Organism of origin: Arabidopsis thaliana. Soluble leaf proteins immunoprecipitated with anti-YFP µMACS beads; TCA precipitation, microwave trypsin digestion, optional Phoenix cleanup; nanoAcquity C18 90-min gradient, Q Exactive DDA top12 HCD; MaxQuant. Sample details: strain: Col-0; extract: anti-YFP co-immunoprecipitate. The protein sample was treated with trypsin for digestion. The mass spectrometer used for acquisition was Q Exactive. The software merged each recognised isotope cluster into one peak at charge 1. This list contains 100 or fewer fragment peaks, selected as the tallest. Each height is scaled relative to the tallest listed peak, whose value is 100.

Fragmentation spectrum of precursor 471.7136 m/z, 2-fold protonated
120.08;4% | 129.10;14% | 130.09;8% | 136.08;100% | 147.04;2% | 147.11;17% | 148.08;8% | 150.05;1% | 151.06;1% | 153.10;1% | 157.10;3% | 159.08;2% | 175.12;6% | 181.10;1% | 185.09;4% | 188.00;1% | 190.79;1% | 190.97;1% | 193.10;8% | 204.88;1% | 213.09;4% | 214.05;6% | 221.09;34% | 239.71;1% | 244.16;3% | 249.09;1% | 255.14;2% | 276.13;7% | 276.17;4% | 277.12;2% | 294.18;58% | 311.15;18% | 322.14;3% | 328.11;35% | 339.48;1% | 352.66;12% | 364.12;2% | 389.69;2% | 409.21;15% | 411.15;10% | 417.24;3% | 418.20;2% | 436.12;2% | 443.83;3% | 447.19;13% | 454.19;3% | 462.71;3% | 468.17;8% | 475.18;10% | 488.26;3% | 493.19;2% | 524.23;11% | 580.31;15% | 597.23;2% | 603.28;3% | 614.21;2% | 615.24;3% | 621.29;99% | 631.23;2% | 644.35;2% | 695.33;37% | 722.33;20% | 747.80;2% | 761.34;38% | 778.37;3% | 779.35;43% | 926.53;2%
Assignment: YGTPDDFK, probability 99%
Modified residues: none | Molecular formula: C43H59N9O15 | Theoretical neutral mass: 941.4131 Da | Intensity explained: 77% | Cleavages seen: 7 of 7 | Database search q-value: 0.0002 | Order not shown by the fragments: none
Annotated peaks: 147.11: y(1), 294.18: y(2), 409.21: y(3), 524.23: y(4), 621.29: y(5), 311.15: y(5)++, 722.33: y(6), 779.35: y(7), 221.09: b(2), 322.14: b(3), 129.10: y(1)-H2O, 130.09: y(1)-NH3, 276.17: y(2)-H2O, 603.28: y(5)-H2O, 352.66: y(6)-H2O++, 761.34: y(7)-H2O, 631.23: b(6)-H2O, 193.10: a(2), 462.71: parent-H2O++, 159.08: internal GT, 185.09: internal PD-CO, 213.09: internal PD, 328.11: internal PDD, 475.18: internal PDDF, 120.08: F immonium, 136.08: Y immonium